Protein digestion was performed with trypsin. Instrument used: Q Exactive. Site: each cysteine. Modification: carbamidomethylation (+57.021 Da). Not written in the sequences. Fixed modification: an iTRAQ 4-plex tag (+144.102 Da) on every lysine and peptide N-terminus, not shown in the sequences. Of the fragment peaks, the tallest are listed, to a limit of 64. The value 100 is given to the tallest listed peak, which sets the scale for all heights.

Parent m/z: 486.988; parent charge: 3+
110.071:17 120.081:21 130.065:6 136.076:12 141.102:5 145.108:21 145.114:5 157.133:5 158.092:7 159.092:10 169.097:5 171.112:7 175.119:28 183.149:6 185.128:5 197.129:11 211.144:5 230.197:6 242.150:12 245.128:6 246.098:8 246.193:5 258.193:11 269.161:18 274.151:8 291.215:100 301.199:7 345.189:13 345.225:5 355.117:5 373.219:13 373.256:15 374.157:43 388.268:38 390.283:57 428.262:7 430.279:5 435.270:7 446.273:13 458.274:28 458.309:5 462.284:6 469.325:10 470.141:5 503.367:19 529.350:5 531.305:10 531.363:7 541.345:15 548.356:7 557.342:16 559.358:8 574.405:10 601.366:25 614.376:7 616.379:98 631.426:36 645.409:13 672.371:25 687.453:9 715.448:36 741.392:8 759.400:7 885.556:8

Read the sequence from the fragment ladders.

The neutral mass calculated from the precursor m/z 486.988 and charge 3+ is 1457.942 Da.

y ladder from the C-terminus, baseline water + proton = 19.018:
y1 291.215: +272.197 = K(+144.10)
y2 390.283: +99.068 = V
y3 503.367: +113.084 = L/I
y4 574.405: +71.038 = A
y5 631.426: +57.021 = G
Intact peptide (MH+) less the final y ion: 827.52 = a gap, not read here

b series, N-terminal end first, starting from the mass of a proton (1.007):
b1 258.193: +257.186 = L/I with the terminal +144.10
b3 446.273: +188.080 = a gap that fits G + M, or S + T (order open)
b4 559.358: +113.085 = L/I
b5 616.379: +57.021 = G
b6 715.448: +99.069 = V
b8 885.556: +170.108 = a gap that fits A + V, or G + L/I (order open)

Given the precursor mass, the b ion at 715.448 and the y ion at 631.426 break bonds that are 113.08 apart: L/I

Reading, N- to C-terminus: L{188.080}LGVLGALVK (unresolved stretches are given as masses). Mass does not tell L from I, so L stands for either.

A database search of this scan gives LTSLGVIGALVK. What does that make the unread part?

TS accounts for the 188.080 gap (calc. 188.080).
Calculated mass 1457.942 Da; observed 1457.942 Da.

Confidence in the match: confident, 99%
Fragment assignments: y1 = 291.215; y2 = 390.283; y3 = 503.367; y4 = 574.405; y5 = 631.426; b1 = 258.193; b3 = 446.273; b4 = 559.358; b5 = 616.379; b6 = 715.448; b8 = 885.556; y2-17 = 373.256; b3-18 = 428.262; b4-18 = 541.345; a1 = 230.197; a4 = 531.363; a6 = 687.453; internal AL-28 = 157.133; internal LG = 171.112; internal AL = 185.128; internal IGA = 242.150; intact tag = 145.108